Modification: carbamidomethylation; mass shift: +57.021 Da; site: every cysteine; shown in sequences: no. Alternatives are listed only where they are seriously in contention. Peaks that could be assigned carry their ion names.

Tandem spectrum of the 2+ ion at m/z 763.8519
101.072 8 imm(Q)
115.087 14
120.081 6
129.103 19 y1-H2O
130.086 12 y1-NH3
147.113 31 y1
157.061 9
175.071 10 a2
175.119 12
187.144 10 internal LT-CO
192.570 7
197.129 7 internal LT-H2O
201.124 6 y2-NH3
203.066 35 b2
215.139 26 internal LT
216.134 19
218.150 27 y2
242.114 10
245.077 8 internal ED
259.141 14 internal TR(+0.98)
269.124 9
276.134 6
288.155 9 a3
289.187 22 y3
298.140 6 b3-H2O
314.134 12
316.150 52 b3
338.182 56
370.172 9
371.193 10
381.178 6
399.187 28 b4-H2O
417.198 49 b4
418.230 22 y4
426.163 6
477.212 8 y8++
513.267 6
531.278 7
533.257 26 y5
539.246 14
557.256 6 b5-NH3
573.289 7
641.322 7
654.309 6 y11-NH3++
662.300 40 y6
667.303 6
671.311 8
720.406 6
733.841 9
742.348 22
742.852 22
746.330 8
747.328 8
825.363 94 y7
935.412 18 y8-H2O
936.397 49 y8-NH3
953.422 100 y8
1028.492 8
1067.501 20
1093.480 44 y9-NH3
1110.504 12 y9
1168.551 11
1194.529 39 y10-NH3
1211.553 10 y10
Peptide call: SDLTR(+0.98)QYEDEAAK
Probability: 99%
Not ruled out: none close
Mods: citrullination on R5
Monoisotopic mass: 1525.6896 Da
Cleavages seen: 11 of 12
Protein match: Periplakin (PPL, O60437)
Position in protein: 1131-1143
Taxon: Homo sapiens
Order not fixed by the main ion series: S1-D2

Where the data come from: Source organism: Homo sapiens. Experimental condition: material: saliva; clinical group: healthy; fraction: 4. Method used for fragmentation: HCD.